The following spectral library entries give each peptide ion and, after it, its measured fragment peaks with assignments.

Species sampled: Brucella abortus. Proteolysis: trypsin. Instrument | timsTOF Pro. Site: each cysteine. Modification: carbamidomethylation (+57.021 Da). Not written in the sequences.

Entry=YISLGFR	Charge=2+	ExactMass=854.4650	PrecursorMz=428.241
#  m/z (Th)  rel. int.  assignment
1  205.096  3  GF internal
2  215.158  2
3  232.147  2
4  245.136  1
5  249.162  5  a2
6  251.165  3
7  258.144  2  SLG internal
8  271.179  2
9  277.162  2
10  279.169  3
11  281.165  2  y5-H2O++
12  284.107  2
13  300.180  1
14  305.161  1  y2-NH3
15  328.197  2
16  337.188  2
17  342.185  2
18  359.268  2
19  362.186  8  y3-NH3
20  379.210  2  y3
21  382.222  1
22  394.187  2
23  405.128  2
24  407.148  2
25  418.246  1
26  423.124  1
27  424.141  3
28  449.215  2
29  451.224  2
30  452.288  1
31  459.313  2
32  462.277  1
33  471.100  1
34  472.286  3
35  493.300  3
36  533.830  2
37  561.315  7  y5-H2O
38  561.353  1
39  568.255  2
40  568.319  2
41  579.259  2
42  579.326  100  y5
43  579.368  1
44  581.766  1
45  612.244  2
46  622.336  2
47  633.331  1
48  646.357  2
49  671.414  10
50  674.401  2  y6-H2O
51  692.405  12  y6
52  692.434  2
53  742.460  4
54  751.417  2
ID confidence: high

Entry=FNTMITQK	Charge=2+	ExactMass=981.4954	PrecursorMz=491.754
#  m/z (Th)  rel. int.  assignment
1  203.084  13
2  232.116  8
3  235.107  5
4  247.128  9
5  249.128  6
6  257.163  6  y2-H2O
7  258.144  6  y2-NH3
8  262.116  7  b2
9  262.123  6
10  300.177  10
11  308.161  6
12  312.138  7
13  323.167  8
14  325.183  10
15  330.116  5
16  345.153  6  b3-H2O
17  345.671  5
18  346.180  10  TMI internal
19  347.135  5  NTM internal
20  357.155  6
21  358.210  6  y3-H2O
22  363.157  8
23  363.170  23  b3
24  376.218  47  y3
25  383.164  7
26  400.197  9
27  400.256  5
28  401.181  17
29  429.211  6
30  431.195  7
31  439.806  20
32  442.224  12
33  448.169  6
34  454.270  9
35  461.290  8
36  463.279  6
37  472.248  5
38  474.136  6
39  479.205  5
40  480.134  6
41  482.747  15  parent-H2O++
42  489.293  9
43  489.307  23  y4
44  505.232  7
45  558.243  7
46  578.306  5
47  591.269  5
48  620.346  58  y5
49  620.390  5
50  621.333  7
51  647.327  7
52  671.410  16
53  672.310  5
54  673.363  11
55  704.369  6  y6-NH3
56  708.363  6
57  721.388  100  y6
58  772.404  11
59  783.351  7
60  785.338  7
61  800.387  16
62  817.421  36  y7-H2O
63  819.420  9
64  854.366  5
ID confidence: very high